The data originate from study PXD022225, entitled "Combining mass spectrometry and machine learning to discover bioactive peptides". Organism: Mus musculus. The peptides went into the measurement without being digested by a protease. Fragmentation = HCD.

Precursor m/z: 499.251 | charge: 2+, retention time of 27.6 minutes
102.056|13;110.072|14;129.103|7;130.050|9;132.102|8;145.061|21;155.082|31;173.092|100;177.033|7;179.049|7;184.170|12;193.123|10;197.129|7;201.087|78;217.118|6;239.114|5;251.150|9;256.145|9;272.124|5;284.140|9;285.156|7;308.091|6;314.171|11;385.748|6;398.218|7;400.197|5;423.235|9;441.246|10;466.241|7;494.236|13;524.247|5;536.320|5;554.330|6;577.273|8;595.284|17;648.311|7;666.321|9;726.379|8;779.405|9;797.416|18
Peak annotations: 132.102 [y_1], 441.246 [y_4], 554.330 [y_5], 726.379 [y_7], 797.416 [y_8], 201.087 [b_2], 272.124 [b_3], 423.235 [y_4-H2O], 536.320 [y_5-H2O], 779.405 [y_8-H2O], 173.092 [a_2], 239.114 [internal-HT], 251.150 [internal-LH], 102.056 [Imm-E], 110.072 [Imm-H]
Candidate peptides:
- AEAGDLHTAL 99%
PTMs: none | Monoisotopic mass: 996.4876 Da | Intensity explained: 55% | Backbone bonds with an ion: 5 of 9 | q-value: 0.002 | Protein's organism: Mus musculus